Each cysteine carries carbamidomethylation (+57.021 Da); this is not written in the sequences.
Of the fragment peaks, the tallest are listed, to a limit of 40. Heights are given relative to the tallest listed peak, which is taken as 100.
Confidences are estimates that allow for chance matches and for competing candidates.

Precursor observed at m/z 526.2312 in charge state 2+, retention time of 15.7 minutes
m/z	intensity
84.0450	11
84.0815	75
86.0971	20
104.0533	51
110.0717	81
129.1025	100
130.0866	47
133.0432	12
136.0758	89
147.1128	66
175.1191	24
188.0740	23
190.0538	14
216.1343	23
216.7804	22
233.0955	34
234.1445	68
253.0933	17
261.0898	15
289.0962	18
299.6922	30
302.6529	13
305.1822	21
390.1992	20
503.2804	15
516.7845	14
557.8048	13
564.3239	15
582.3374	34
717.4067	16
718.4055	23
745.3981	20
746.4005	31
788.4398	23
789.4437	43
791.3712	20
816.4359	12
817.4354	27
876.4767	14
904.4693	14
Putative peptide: MECQLNEK (0.99)
Mods: only the fixed ones
Chemical formula: C41H70N12O16S2
Calculated mass: 1050.4474 Da
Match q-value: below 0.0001
Protein's organism: Echinococcus multilocularis
Precursor neutral mass: 1050.448 Da
Stretches of unproven order: M1-E2, C3-Q4, N6-E7
Fragment matches: [(129.1025, "y1-H2O"), (84.0815, "immonium K-NH3"), (147.1128, "y1"), (104.0533, "immonium M"), (130.0866, "y1-NH3"), (233.0955, "a2"), (791.3712, "y6"), (86.0971, "immonium L/I"), (390.1992, "y3"), (503.2804, "y4"), (261.0898, "b2"), (133.0432, "immonium C(cam)"), (84.0450, "immonium E-H2O")]
Probably mixed in: RGIGPTYASK, charge 2, m/z 525.29; its peaks: y2 234.1445, y3 305.1822, b6 582.3374, b7 745.3981, b8 816.4359

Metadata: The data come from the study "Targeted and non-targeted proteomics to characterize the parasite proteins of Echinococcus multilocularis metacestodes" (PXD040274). organism=Echinococcus multilocularis. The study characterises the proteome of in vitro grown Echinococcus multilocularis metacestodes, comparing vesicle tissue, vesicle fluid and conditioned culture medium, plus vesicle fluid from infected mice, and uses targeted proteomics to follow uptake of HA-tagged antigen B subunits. The sample: material: metacestode vesicle tissue; method: nanoLC C18, Q Exactive, data-dependent label-free. The proteins were cleaved with trypsin. Precursors were fragmented using HCD.